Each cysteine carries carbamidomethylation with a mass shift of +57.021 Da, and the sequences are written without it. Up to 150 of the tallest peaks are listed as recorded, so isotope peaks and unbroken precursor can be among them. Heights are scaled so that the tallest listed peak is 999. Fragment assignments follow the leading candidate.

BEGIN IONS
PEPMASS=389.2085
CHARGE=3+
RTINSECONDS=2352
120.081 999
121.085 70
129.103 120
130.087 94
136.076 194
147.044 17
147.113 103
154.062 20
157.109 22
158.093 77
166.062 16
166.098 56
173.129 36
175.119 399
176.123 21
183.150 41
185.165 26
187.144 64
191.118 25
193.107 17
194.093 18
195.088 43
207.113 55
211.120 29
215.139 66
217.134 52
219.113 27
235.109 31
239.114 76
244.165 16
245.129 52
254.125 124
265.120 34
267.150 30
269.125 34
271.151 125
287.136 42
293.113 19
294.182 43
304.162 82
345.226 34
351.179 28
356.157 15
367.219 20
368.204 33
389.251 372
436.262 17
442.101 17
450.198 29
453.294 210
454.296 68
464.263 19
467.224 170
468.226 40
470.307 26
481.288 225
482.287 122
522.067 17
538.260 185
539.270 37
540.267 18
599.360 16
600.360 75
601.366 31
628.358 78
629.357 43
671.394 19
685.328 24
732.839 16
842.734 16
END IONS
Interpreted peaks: 175.119 -> y1 +R; 304.162 -> y2 +E; 467.224 -> y3 +Y; 538.260 -> y4 +A; 685.328 -> y5 +F; 271.151 -> b2 +NR; 368.204 -> b3 +P; 481.288 -> b4 +L; 628.358 -> b5 +F; 157.109 -> y1-H2O; 158.093 -> y1-NH3; 287.136 -> y2-NH3; 450.198 -> y3-NH3; 254.125 -> b2-NH3; 351.179 -> b3-NH3; 464.263 -> b4-NH3; 453.294 -> a4; 600.360 -> a5; 191.118 -> FA-CO internal; 207.113 -> AY-CO internal; 219.113 -> FA internal; 235.109 -> AY internal; 265.120 -> YE-CO internal; 293.113 -> YE internal; 120.081 -> imm. F; 136.076 -> imm. Y; 121.085 -> imm. F 13C; 176.123 -> y1 13C; 454.296 -> a4 13C; 468.226 -> y3 13C; 601.366 -> a5 13C; 629.357 -> b5 13C
Leading candidate: NRPLFAYER
Probability correct: 0.99
Mods: none
Chemical formula: C53H80N16O14
Monoisotopic mass: 1164.6040 Da
Cleavages seen: 7 of 8
Protein match: hydrogenase (acceptor) (hyb0, B4F2Z1)
Protein's organism: Proteus mirabilis
Order not fixed by the main ion series: N1-R2

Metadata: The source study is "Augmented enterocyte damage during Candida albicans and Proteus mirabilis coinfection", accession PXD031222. Organisms in this study: Candida albicans and Proteus mirabilis HI4320. Sample conditions: strain: HI4320; medium: KBM cell culture medium; treatment: none (unconditioned medium); time: 5 h. The proteins had been digested by trypsin. Instrument = Q Exactive HF.